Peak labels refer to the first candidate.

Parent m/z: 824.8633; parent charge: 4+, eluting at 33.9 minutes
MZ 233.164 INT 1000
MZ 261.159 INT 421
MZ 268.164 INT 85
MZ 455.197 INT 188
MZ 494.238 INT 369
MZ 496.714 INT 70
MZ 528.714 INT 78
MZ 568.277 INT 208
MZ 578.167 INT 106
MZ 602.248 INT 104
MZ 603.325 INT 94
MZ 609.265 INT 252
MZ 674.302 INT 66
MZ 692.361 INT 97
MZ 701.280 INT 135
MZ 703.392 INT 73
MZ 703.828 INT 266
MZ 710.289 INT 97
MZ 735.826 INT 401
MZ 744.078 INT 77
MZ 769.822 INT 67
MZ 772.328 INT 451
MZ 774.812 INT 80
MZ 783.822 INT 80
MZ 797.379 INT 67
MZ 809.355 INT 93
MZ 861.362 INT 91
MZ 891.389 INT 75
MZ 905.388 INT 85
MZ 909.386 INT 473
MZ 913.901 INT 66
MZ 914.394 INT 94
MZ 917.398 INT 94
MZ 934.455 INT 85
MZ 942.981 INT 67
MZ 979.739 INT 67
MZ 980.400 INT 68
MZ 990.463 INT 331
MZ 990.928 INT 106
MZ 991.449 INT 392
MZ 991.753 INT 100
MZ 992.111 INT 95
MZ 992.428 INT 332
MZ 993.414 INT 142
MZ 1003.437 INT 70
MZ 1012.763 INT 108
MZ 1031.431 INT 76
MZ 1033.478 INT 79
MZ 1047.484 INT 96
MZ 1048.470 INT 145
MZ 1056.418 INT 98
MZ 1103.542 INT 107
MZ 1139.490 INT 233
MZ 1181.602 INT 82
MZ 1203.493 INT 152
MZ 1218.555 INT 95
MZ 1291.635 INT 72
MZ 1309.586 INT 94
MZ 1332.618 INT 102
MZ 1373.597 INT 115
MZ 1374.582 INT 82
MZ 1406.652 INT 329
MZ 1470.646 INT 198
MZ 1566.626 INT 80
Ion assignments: y4 (494.238), y5 (609.265), y6 (772.328), y7 (909.386), y7^2 (455.197), y8 (1056.418), y8^2 (528.714), y9 (1203.493), y9^2 (602.248), y11 (1373.597), y12 (1470.646), y12^2 (735.826), y13^2 (809.355), y15^2 (917.398), y25^3 (979.739), y26^3 (1012.763), b2 (261.159), b8 (934.455), b16^2 (913.901), b18^2 (990.928), b19^2 (1047.484), y8-CH4SO (992.428), y8-CH4SO^2 (496.714), y9-CH4SO (1139.490), y12-CH4SO (1406.652), y12-CH4SO^2 (703.828), b16-NH3^2 (905.388), a2 (233.164), internal PGL (268.164)
Top candidate: FIVNEGHHYGHGDESFPGLFM[Oxidation]HYDTSMR
Confidence in the match: very strong
Also possible: none
Theoretical neutral mass: 3295.4240 Da | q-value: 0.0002 | Species: Drosophila melanogaster | Order taken from the database: F1-I2, N4-H8, Y9-D13, E14-S15, T25-R28

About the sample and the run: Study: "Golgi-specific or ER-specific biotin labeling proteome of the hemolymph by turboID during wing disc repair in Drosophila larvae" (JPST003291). Sample species: Drosophila melanogaster. Sample details: material: larval hemolymph; genotype: fat body Mgat2-V5-TurboID (Golgi-targeted); treatment: wing disc ablation. The proteins had been digested by trypsin. Spectra were recorded on Q Exactive using HCD fragmentation.